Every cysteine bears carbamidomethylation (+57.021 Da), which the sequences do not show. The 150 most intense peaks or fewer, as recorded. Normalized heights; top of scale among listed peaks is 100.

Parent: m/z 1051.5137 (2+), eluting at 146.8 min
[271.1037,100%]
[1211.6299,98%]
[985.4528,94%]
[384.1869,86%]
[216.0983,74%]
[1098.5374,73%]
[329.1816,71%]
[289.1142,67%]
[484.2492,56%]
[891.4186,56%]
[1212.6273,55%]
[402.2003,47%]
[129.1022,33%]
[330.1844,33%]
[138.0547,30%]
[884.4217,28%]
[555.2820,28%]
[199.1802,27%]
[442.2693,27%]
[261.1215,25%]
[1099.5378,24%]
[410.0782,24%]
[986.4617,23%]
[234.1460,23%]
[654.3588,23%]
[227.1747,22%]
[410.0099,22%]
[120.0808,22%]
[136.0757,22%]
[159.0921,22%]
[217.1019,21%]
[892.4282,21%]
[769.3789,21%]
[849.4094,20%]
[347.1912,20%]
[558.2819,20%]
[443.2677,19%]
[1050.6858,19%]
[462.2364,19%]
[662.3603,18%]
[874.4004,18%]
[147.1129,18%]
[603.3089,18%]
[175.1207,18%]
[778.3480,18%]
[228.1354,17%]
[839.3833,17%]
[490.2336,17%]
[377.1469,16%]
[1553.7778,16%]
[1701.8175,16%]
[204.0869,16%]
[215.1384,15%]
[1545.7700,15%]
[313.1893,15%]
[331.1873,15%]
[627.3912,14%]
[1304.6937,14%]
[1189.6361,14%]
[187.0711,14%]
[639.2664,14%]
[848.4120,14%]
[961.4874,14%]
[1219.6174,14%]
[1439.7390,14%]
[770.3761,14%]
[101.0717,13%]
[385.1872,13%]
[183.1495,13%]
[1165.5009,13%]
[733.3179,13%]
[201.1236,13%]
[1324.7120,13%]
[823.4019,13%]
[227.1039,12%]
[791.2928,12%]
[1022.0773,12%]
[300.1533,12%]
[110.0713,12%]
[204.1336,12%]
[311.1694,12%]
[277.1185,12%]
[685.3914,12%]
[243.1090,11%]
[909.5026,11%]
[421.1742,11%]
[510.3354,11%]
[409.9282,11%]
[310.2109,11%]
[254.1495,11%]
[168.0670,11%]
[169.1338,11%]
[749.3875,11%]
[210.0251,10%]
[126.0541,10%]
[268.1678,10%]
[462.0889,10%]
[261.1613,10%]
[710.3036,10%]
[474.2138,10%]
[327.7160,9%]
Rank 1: (carb)-SGTIFDNILITDDVAHAEK
Estimated confidence: 90%
Modifications: carbamylation on the N-terminus | Elemental formula: C91H144N24O33 | Calculated monoisotopic mass: 2101.0328 Da | Precursor mass error: -9.5 ppm | Intensity explained: 58% | Source protein: Calreticulin (DPMN_030533, A0A9D4RI67) | Measured neutral mass: 2101.013 Da | Order not fixed by the main ion series: S1-T3, D6-N7, A17-E18
Identified fragments: 110.0713 (imm. H), 120.0808 (imm. F), 129.1022 (y1-H2O), 147.1129 (y1), 199.1802 (internal IL-CO), 215.1384 (internal TI), 227.1747 (internal IL), 228.1354 (internal NI), 261.1215 (a3), 261.1613 (internal IF), 271.1037 (b3-H2O), 289.1142 (b3), 329.1816 (y3-H2O), 330.1844 (y3-H2O 13C), 331.1873 (y3-H2O 13C2), 347.1912 (y3), 377.1469 (internal FDN), 384.1869 (b4-H2O), 385.1872 (b4-H2O 13C), 402.2003 (b4), 484.2492 (y4), 555.2820 (y5), 654.3588 (y6), 769.3789 (y7), 770.3761 (y7 13C), 778.3480 (b7), 874.4004 (b8-NH3), 884.4217 (y8), 891.4186 (b8), 892.4282 (b8 13C), 985.4528 (y9), 986.4617 (y9 13C), 1098.5374 (y10), 1099.5378 (y10 13C), 1211.6299 (y11), 1212.6273 (y11 13C), 1324.7120 (y12), 1553.7778 (y14)

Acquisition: In terms of species, the sample is from Dreissena rostriformis bugensis. Conditions of this sample: material: digestive gland. The peptides result from digestion with trypsin. The instrument was Q Exactive HF-X.